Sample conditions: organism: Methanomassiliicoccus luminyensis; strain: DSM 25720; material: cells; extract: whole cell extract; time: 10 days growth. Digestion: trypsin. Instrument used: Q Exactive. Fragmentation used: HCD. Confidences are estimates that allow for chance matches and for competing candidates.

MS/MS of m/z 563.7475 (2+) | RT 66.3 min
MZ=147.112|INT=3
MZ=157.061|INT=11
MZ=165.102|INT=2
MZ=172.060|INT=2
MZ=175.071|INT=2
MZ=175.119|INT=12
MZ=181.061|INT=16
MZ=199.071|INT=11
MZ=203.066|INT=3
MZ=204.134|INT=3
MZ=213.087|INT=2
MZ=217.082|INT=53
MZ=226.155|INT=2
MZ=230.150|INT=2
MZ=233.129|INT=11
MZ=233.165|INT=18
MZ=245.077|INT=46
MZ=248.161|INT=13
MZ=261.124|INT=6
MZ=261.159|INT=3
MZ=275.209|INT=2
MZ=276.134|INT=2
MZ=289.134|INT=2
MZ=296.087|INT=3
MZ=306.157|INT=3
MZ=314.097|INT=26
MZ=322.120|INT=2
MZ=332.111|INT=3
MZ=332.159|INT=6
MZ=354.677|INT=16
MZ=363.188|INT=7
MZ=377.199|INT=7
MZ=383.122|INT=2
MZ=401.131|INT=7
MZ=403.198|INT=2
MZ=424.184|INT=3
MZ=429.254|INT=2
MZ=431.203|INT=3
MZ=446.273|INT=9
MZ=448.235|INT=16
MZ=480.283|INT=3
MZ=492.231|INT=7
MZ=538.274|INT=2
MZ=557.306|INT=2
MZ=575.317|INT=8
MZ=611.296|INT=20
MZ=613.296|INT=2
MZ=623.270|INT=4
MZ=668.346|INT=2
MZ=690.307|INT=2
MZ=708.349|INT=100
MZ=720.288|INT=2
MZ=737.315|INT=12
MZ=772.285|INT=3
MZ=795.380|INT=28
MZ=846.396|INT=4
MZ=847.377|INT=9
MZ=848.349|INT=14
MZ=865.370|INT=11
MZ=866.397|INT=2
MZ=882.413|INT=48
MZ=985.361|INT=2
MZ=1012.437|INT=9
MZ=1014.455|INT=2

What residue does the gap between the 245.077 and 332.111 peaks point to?
Difference 87.034, in line with serine (S) (residue mass 87.032).

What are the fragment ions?
y1 175.119
y2 306.157
y3 377.199
y4 448.235
y5 611.296
y6 708.349
y6^2 354.677
y7 795.380
y8 882.413
b2 245.077
b3 332.111
y2-NH3 289.134
y4-NH3 431.203
b3-H2O 314.097
b4-H2O 401.131
a2 217.082
internal-SS-H2O 157.061
internal-SS 175.071
internal-PY-CO 233.129
internal-PY 261.124
internal-PYA 332.159
internal-PYAA 403.198

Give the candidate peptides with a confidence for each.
{"DESSPYAAMR": 0.99}

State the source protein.
Small ribosomal subunit protein uS11 (rps11p, R9T6A1, Methanomassiliicoccus intestinalis), residues 43 to 52 (other genes whose proteins hold it: 1).

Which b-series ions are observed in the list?
b2 and b3.

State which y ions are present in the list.
y1, y2, y3, y4, y5, y6, y7 and y8.